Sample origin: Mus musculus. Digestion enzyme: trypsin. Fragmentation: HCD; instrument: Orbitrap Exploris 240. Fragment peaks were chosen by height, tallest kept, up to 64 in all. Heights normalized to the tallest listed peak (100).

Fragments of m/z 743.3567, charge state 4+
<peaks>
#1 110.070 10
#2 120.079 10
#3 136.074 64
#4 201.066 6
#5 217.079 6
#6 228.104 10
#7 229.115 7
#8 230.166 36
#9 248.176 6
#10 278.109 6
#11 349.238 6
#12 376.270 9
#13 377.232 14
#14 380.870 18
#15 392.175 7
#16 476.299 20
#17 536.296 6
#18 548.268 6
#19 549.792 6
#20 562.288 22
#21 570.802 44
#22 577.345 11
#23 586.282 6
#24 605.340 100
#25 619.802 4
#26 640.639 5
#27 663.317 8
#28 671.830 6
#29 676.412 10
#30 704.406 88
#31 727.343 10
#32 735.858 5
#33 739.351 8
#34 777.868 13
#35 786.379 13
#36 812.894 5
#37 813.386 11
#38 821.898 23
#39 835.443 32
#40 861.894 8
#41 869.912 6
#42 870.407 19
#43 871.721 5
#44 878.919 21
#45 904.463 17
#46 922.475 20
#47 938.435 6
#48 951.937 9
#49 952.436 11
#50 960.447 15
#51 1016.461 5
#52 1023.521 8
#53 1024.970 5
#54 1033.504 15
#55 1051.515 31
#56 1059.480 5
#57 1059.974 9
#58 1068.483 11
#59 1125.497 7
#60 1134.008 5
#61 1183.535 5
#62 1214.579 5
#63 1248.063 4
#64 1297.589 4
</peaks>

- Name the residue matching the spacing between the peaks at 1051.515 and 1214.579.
  The step is 163.064; tyrosine (Y) has residue mass 163.063 and matches it.

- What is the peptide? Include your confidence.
  [+229.1629]-FVEVMSEYNATQSDYRERC[+57.0215]K[+229.1629], probability 0.99

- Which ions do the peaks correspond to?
    376.270 y1
  536.296 y2
  570.802 y6^2+
  380.870 y6^3+
  671.830 y8^2+
  735.858 y9^2+
  786.379 y10^2+
  821.898 y11^2+
  548.268 y11^3+
  878.919 y12^2+
  586.282 y12^3+
  960.447 y13^2+
  640.639 y13^3+
  1024.970 y14^2+
  1068.483 y15^2+
  1134.008 y16^2+
  1183.535 y17^2+
  1248.063 y18^2+
  1297.589 y19^2+
  377.232 b1
  476.299 b2
  605.340 b3
  704.406 b4
  835.443 b5
  922.475 b6
  1051.515 b7
  1214.579 b8
  562.288 y6-NH3^2+
  619.802 y7-NH3^2+
  663.317 y8-NH3^2+
  727.343 y9-NH3^2+
  777.868 y10-NH3^2+
  812.894 y11-H2O^2+
  813.386 y11-NH3^2+
  869.912 y12-H2O^2+
  870.407 y12-NH3^2+
  951.937 y13-NH3^2+
  1016.461 y14-NH3^2+
  1059.480 y15-H2O^2+
  1059.974 y15-NH3^2+
  1125.497 y16-NH3^2+
  904.463 b6-H2O
  1033.504 b7-H2O
  349.238 a1
  577.345 a3
  676.412 a4
  1023.521 a7
  217.079 internal SE
  229.115 internal VE
  278.109 internal YN
  120.079 imm. F
  136.074 imm. Y
  230.166 cleaved tag
  952.436 y13-NH3^2+ 13C

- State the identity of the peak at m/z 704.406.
  m/z 704.406 represents b4, namely the first 4 residues (FVEV), charge 1+.

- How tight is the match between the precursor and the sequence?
  The mass error is -14.8 ppm, as the calculated m/z is 743.3677.

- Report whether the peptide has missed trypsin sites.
  Total missed: 2 (after R16 and R18).

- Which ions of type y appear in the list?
  y1, y2, y6, y8, y9, y10, y11, y12, y13, y14, y15, y16, y17, y18 and y19.